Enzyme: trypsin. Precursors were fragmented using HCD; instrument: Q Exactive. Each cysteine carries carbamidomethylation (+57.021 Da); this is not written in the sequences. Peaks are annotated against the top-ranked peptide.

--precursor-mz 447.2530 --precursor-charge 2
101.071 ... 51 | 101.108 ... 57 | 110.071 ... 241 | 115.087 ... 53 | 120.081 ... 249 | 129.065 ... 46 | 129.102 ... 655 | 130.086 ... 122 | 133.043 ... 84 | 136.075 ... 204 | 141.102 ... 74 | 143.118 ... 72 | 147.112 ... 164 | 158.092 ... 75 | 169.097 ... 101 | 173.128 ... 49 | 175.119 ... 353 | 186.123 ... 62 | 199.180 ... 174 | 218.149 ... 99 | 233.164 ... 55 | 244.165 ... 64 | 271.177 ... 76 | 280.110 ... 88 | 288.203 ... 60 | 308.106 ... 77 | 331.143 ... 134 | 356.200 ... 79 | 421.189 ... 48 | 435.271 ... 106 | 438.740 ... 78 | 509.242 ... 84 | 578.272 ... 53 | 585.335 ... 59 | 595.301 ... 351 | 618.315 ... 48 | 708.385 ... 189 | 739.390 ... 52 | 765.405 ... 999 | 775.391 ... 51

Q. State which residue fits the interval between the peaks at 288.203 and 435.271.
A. Subtraction gives 147.068, which matches the residue mass of phenylalanine (F) (147.068).

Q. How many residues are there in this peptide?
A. Residues: 7.

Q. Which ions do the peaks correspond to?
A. 175.119 = y1 | 288.203 = y2 | 435.271 = y3 | 595.301 = y4 | 708.385 = y5 | 765.405 = y6 | 186.123 = b2 | 158.092 = y1-NH3 | 271.177 = y2-NH3 | 578.272 = y4-NH3 | 169.097 = b2-NH3 | 101.108 = a1 | 438.740 = prec-NH3++ | 280.110 = int CF-CO | 308.106 = int CF | 331.143 = int GIC | 421.189 = int ICF | 120.081 = imm. F | 133.043 = imm. C(cam)

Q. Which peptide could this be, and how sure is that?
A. KGICFIR
Match confidence: near certain

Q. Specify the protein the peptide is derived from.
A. Transketolase (TKT, P29401, Homo sapiens), residues 465 to 471.

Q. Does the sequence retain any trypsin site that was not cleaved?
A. 1, C-terminal to K1.

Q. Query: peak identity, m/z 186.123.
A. m/z 186.123, ion b2, the first 2 residues (KG), charge 1+.

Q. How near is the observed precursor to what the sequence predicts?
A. We calculate m/z 447.2549, so the error is -4.3 ppm.